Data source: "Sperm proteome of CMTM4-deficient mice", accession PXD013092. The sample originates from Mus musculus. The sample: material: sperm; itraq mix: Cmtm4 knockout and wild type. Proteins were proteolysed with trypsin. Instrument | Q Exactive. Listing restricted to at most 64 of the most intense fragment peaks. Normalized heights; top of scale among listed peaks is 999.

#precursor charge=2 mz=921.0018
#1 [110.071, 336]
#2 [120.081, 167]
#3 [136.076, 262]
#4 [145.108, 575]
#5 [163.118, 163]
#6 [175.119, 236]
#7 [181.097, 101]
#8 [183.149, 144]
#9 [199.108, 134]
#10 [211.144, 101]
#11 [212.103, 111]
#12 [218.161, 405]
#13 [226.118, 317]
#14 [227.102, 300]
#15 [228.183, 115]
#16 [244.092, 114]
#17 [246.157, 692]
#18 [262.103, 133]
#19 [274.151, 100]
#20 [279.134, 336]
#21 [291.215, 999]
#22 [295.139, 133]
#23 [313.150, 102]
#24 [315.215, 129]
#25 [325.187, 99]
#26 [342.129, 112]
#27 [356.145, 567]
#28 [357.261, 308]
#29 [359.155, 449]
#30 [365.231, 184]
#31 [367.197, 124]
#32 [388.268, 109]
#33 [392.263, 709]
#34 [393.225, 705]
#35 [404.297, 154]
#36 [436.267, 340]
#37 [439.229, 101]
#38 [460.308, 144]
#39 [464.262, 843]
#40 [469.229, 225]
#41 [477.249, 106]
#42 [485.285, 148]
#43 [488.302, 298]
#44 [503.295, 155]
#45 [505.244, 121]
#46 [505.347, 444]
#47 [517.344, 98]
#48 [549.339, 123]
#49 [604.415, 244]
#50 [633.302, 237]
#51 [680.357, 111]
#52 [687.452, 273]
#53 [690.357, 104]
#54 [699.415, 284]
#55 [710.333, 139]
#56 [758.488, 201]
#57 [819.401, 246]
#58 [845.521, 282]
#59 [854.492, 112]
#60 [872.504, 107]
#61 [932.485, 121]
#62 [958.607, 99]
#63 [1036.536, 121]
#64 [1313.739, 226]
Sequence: [iTRAQ4plex]-TFAPEEISAM[Oxidation]VLTK[iTRAQ4plex]
Est. probability: 0.99
Alternative assignments: n/a
Matched intensity: 59%
Bonds covered: 10 of 13
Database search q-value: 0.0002
Organism: Mus musculus
What each peak is:
- y1, 291.215
- y2, 392.263
- y3, 505.347
- y4, 604.415
- b1, 246.157
- b2, 393.225
- b3, 464.262
- b5, 690.357
- b6, 819.401
- b7, 932.485
- y5-CH4SO, 687.452
- y6-CH4SO, 758.488
- y7-CH4SO, 845.521
- y8-CH4SO, 958.607
- y8-NH3++, 503.295
- y11-CH4SO, 1313.739
- a1, 218.161
- a2, 365.231
- a3, 436.267
- int. PE-CO, 199.108
- int. PE, 227.102
- int. PEE, 356.145
- int. PEEI, 469.229
- immonium F, 120.081
- tag ion, 145.108